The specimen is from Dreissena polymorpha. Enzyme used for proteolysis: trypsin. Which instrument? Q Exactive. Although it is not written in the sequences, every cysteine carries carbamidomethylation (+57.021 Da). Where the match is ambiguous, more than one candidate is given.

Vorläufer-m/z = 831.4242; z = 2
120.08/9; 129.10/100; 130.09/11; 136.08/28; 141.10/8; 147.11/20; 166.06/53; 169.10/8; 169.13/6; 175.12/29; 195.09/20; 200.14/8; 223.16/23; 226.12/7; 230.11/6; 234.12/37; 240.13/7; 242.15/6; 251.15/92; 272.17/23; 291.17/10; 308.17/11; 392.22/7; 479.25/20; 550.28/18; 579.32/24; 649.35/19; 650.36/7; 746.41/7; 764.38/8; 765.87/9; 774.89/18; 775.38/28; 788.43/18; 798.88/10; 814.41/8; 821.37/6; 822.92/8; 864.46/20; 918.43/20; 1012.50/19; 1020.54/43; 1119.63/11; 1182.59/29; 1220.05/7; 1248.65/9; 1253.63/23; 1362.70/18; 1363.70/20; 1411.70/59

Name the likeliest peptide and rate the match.
IHGTAGLTFDVASTGSK
How sure: 0.90
Other possibilities: none

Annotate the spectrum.
147.11: y1
291.17: y3
392.22: y4
479.25: y5
550.28: y6
649.35: y7
764.38: y8
1012.50: y10
1182.59: y12
1253.63: y13
1411.70: y15
774.89: y16^2
251.15: b2
308.17: b3
650.36: b7
129.10: y1-H2O
130.09: y1-NH3
765.87: y16-H2O^2
223.16: a2
195.09: internal HG
230.11: internal GTA
242.15: internal AGL
120.08: Imm-F
775.38: y16^2 M+1

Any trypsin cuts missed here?
No.

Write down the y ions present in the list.
y1, y3, y4, y5, y6, y7, y8, y10, y12, y13, y15 and y16.

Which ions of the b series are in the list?
b2, b3 and b7.